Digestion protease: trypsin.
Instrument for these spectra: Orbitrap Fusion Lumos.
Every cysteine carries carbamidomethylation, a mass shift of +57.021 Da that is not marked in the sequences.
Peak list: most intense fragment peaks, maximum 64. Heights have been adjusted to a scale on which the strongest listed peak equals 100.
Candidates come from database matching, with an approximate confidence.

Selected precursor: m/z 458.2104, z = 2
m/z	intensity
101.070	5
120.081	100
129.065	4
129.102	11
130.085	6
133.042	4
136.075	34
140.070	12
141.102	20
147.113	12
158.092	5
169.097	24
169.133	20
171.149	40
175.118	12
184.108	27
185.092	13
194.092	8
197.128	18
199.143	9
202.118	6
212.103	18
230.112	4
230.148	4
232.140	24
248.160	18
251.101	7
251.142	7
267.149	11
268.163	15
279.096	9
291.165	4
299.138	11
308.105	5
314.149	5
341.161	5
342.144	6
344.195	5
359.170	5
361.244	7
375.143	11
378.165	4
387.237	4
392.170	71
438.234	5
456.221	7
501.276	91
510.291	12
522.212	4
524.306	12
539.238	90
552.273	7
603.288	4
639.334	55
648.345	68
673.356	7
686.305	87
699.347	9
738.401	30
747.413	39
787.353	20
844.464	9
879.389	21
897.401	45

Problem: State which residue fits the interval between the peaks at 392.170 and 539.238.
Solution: It works out to 147.068, which fits phenylalanine (F) (residue mass 147.068).

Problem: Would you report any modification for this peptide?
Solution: Modifications to report: none.

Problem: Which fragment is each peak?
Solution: 175.118 is y1+ +R, 232.140 is y2+ +G, 392.170 is y3+ +C, 539.238 is y4+ +F, 686.305 is y5+ +F, 787.353 is y6+ +T, 230.112 is b2+ +QT, 158.092 is y1-NH3+, 375.143 is y3-NH3+, 522.212 is y4-NH3+, 212.103 is b2-H2O+, 359.170 is b3-H2O+, 101.070 is a1+, 202.118 is a2+, 120.081 is imm F, 133.042 is imm C(cam)

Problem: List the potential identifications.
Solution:
- QTFFCGR	99%

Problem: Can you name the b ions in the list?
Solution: b2.

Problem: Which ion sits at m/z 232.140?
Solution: m/z 232.140 is y2+: the last 2 residues (GR), charge 1+.

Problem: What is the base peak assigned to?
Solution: The peak at m/z 120.081 is assigned to imm F, which represents the immonium ion of phenylalanine.